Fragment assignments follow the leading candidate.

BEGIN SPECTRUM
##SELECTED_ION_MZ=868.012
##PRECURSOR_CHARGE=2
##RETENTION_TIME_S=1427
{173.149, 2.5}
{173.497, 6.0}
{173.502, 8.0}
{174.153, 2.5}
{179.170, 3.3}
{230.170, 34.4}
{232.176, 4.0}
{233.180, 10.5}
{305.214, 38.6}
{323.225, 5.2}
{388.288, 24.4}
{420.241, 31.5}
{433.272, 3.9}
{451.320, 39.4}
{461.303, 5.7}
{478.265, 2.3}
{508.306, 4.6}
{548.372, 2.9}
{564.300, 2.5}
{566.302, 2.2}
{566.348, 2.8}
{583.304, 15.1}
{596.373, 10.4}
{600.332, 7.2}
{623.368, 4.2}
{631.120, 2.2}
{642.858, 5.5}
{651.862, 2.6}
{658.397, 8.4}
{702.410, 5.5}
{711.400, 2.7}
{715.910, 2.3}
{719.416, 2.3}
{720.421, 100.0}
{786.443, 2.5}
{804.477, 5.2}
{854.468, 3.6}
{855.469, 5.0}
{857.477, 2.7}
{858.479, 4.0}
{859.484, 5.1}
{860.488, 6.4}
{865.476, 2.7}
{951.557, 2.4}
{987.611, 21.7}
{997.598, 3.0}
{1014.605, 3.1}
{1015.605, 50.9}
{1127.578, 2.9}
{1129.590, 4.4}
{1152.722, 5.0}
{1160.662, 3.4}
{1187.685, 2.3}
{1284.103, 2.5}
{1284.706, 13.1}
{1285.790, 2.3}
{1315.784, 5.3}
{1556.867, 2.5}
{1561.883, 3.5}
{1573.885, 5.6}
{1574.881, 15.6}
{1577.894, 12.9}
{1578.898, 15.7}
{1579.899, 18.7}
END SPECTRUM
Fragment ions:
| m/z | ion |
|---|---|
| 720.421 | y4 |
| 1015.605 | b3 |
| 451.320 | y1 |
| 305.214 | intact tag |
| 420.241 | b1 |
| 987.611 | a3 |
| 583.304 | b2 |
| 1284.706 | b6 |
| 596.373 | internal YK[TMTpro] |
| 658.397 | y6++ |
| 642.858 | b6++ |
| 702.410 | y4-H2O |
| 1315.784 | y6 |
| 1152.722 | y5 |
| 623.368 | y3 |
| 997.598 | b3-H2O |
| 566.348 | y2 |
Suggested sequence: [TMTpro]-DYK[TMTpro]PGDK[TMTpro], 99%
Modifications: a TMTpro tag on the N-terminus, a TMTpro tag on K3 and a TMTpro tag on K7; Theoretical neutral mass: 1734.0134 Da; Explained intensity: 56%; Bonds covered: 6 of 6; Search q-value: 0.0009; Organism: Rattus norvegicus; Measured neutral mass: 1734.009 Da

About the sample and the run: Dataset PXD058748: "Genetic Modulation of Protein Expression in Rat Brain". The specimen is from Rattus norvegicus. Proteins were cut into peptides with trypsin. Spectra were recorded on Orbitrap Fusion using HCD fragmentation.